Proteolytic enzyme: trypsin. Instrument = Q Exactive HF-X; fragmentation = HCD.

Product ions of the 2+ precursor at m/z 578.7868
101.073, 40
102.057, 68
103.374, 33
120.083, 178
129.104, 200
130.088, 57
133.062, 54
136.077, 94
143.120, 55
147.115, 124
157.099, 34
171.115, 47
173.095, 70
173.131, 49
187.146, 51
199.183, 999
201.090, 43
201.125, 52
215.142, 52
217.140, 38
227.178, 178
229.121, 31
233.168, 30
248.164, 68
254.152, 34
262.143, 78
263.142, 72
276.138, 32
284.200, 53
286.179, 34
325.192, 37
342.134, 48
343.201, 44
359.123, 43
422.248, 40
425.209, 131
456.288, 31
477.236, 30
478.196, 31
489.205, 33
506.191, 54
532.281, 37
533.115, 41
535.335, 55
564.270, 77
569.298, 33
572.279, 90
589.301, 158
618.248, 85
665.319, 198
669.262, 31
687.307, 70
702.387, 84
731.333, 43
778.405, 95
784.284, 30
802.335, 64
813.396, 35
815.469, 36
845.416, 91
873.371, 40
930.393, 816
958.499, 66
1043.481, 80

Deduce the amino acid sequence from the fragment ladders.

Precursor record: m/z 578.7868 | charge 2+ | neutral mass 1155.559 Da.

y series from the C-terminal end, starting value H2O + H+ (19.018):
y1 147.115: +128.097 = K
y2 262.143: +115.028 = D
y3 425.209: +163.066 = Y
y4 572.279: +147.070 = F
y5 687.307: +115.028 = D
y6 802.335: +115.028 = D
y7 873.371: +71.036 = A
y8 930.393: +57.022 = G
y9 1043.481: +113.088 = L/I
Whole peptide (MH+) minus the last y ion: 113.09 = L/I

b ladder, starting at 1.007 for a proton, read from the N-terminus:
b2 227.178: +226.171 = maybe L/I + L/I
b3 284.200: +57.022 = G

Peptide match LIGADDFYDK; calc. mass 1155.545 Da. The masses do not tell L from I, so that choice is not read from the ladders.

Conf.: secure
What each peak is: 120.083 [immonium F] | 129.104 [y1-H2O] | 130.088 [y1-NH3] | 136.077 [immonium Y] | 143.120 [int(IG-CO)] | 147.115 [y1] | 171.115 [int(IG)] | 199.183 [a2] | 227.178 [b2] | 262.143 [y2] | 284.200 [b3] | 359.123 [int(GADD)] | 425.209 [y3] | 572.279 [y4] | 687.307 [y5] | 802.335 [y6] | 873.371 [y7] | 930.393 [y8] | 1043.481 [y9]
Probable co-eluting peptide: KVPEDFEIITSNDTK/3 at m/z 579.30, with 248.164 [y2] | 477.236 [y4] | 564.270 [y5] | 569.298 [b5] | 665.319 [y6] | 778.405 [y7] | 845.416 [b7] | 958.499 [b8]